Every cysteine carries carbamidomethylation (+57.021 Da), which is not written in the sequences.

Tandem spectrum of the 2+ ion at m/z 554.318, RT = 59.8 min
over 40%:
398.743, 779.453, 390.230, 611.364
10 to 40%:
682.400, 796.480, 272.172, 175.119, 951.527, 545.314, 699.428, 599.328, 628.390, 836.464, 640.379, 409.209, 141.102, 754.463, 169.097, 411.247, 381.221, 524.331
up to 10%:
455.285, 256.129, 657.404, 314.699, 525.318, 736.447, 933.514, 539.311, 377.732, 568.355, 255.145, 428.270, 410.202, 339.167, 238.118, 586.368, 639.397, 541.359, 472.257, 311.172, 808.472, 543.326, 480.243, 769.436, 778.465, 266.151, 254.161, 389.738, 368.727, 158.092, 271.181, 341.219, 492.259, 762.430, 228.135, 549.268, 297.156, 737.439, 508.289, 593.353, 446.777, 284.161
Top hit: [-17.0265]-QSLPASIRPR (0.99)
Modifications: cyclisation to pyroglutamate on the N-terminus | Intensity explained: 77% | Protein match: MAP7 domain-containing protein 1 (Map7d1, A2AJI0) | Position in protein: 443-452 | Species: Mus musculus | Order taken from the database: Q1-S2
Peak identities: 141.102 internal-PA-CO | 158.092 y1-NH3 | 169.097 internal-PA | 175.119 y1 | 238.118 internal-PAS-H2O | 254.161 y2-H2O | 255.145 y2-NH3 | 256.129 internal-PAS | 272.172 y2 | 284.161 a3 | 314.699 y5 2+ | 389.738 y7-H2O 2+ | 390.230 y7-NH3 2+ | 398.743 y7 2+ | 409.209 b4 | 411.247 y3-NH3 | 428.270 y3 | 446.777 y8-NH3 2+ | 455.285 y8 2+ | 480.243 b5 | 524.331 y4-NH3 | 525.318 internal-PASIR | 541.359 y4 | 545.314 p-H2O 2+ | 549.268 b6-H2O | 611.364 y5-NH3 | 628.390 y5 | 682.400 y6-NH3 | 699.428 y6 | 778.465 y7-H2O | 779.453 y7-NH3 | 796.480 y7 | 808.472 a8 | 836.464 b8 | 933.514 b9

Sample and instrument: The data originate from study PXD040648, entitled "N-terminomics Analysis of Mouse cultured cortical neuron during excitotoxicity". The sample derives from Mus musculus. The study asks which neuronal proteins are proteolytically processed during glutamate-induced excitotoxicity, using N-terminomics (TAILS) on cultured mouse cortical neurons. Untreated neurons and neurons treated with 100 µM glutamate, with or without 20 µM calpeptin, for 30 or 240 min were differentially dimethyl-labelled and combined 1:1, in three biological replicates. These runs appear to be fractions of a calpeptin plus glutamate, 240 min, replicate 3 mix. Sample details: strain: C57BL/6; material: primary cortical neurons (embryonic, 7 days in vitro); medium: neurobasal medium with B27; extract: N-terminal peptide enrichment (TAILS); fraction: fraction 1. Digested with trypsin. Note that the data were acquired on LTQ Orbitrap with HCD fragmentation.